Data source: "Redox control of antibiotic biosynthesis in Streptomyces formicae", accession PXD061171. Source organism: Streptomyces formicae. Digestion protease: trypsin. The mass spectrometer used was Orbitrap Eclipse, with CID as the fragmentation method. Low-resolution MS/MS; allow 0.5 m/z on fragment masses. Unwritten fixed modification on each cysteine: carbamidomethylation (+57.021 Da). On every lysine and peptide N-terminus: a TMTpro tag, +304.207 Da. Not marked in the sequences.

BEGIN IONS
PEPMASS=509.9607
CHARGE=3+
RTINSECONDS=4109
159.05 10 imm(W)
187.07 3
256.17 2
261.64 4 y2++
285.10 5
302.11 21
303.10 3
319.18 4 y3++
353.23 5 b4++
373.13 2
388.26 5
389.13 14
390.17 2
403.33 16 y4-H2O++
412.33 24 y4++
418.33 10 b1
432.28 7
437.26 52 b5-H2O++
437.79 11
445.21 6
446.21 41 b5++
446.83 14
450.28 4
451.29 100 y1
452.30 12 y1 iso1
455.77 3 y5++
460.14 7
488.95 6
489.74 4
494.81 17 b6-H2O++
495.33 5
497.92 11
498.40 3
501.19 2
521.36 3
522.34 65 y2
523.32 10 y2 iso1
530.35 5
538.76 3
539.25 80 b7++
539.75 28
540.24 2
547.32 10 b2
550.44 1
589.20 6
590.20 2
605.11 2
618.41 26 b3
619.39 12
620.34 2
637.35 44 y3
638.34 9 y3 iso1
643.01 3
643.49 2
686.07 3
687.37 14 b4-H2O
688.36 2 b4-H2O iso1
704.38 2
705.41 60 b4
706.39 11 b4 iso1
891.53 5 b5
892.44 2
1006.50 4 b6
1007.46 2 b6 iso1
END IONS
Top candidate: IEASWDAK (confidence 0.99)
PTMs: only the fixed ones | Intensity explained: 75% | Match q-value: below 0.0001 | Neutral mass: 1526.860 Da | Order not fixed by the main ion series: none